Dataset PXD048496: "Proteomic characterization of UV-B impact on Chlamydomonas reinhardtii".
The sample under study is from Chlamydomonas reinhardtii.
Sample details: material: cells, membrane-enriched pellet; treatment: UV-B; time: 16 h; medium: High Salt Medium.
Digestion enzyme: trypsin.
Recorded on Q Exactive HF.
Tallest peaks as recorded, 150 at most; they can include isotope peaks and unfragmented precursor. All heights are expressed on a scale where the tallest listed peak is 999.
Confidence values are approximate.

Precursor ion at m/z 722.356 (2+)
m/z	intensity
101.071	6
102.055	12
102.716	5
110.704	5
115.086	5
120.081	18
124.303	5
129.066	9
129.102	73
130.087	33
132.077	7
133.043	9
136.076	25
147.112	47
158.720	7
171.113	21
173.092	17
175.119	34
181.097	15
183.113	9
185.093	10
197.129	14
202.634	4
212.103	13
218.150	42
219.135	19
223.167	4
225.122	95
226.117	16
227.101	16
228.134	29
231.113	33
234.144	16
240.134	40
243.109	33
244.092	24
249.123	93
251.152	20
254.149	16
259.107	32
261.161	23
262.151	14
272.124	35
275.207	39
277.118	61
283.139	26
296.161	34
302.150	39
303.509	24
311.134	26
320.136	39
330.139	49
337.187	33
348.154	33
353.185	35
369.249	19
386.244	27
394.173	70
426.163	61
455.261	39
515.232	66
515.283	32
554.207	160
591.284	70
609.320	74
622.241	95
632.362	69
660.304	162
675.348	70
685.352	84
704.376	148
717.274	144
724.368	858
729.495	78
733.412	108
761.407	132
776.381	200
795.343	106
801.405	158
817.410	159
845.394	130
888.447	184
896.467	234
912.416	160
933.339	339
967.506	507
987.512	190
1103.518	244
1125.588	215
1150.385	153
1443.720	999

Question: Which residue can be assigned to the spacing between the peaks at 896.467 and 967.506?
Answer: Here the gap is 71.039, a match for alanine (A) with its residue mass of 71.037.

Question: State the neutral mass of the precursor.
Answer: The calculation (m/z − 1.00728) × 2 returns 1442.697 Da.

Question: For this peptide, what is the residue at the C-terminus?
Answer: Lysine [K].

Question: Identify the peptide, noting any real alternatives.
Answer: EFAEAYTEVEKK
Posterior probability: 99%
Other possibilities: nothing close

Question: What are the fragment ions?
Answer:
ion	m/z
a1	102.055
immonium F	120.081
y1-H2O	129.102
y1-NH3	130.087
immonium Y	136.076
y1	147.112
a2	249.123
b2-H2O	259.107
y2	275.207
b2	277.118
b3-H2O	330.139
b3	348.154
y3-H2O	386.244
y5	632.362
y6	733.412
y7	896.467
y8	967.506

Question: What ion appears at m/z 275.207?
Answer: Peak at m/z 275.207, assigned y2: the last 2 residues (KK), charge 1+.

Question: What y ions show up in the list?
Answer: y1, y2, y5, y6, y7 and y8.

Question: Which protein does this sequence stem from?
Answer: XPG-I domain-containing protein (CHLRE_16g688600v5, A0A2K3CU34), residues 152 to 163 (other genes whose proteins hold it: 1).

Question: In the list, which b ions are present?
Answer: b2 and b3.